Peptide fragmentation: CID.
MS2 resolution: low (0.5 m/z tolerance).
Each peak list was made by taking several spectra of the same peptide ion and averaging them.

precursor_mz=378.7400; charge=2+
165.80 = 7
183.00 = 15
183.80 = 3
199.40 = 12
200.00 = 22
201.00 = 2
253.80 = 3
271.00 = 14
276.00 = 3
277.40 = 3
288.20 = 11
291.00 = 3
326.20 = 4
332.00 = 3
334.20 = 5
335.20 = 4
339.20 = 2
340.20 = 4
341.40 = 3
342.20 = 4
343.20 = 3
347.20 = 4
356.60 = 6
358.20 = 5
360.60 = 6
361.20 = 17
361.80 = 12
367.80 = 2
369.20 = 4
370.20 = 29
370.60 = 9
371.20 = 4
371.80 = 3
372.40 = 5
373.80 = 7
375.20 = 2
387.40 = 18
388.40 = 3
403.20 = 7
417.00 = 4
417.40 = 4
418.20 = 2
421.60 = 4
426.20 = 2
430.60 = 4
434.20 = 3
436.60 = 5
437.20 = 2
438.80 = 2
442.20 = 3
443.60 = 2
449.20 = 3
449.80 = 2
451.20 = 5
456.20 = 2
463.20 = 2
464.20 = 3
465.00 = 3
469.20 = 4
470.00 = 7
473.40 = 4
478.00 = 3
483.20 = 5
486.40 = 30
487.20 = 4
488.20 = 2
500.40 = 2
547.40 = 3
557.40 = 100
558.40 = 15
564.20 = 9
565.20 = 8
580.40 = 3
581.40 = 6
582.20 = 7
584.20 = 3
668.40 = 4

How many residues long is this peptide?
7 amino acid residues.

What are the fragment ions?
y(2) +LR = 288.20; y(3) +V = 387.40; y(4) +V = 486.40; y(5) +A = 557.40; b(2) +AQ = 200.00; b(3) +A = 271.00; b(2)-NH3 = 183.00; b(6)-H2O = 564.20; y(3) isotope = 388.40; y(4) isotope = 487.20; y(5) isotope = 558.40

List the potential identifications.
AQAVVLR
Confidence: near certain
Alternatives: none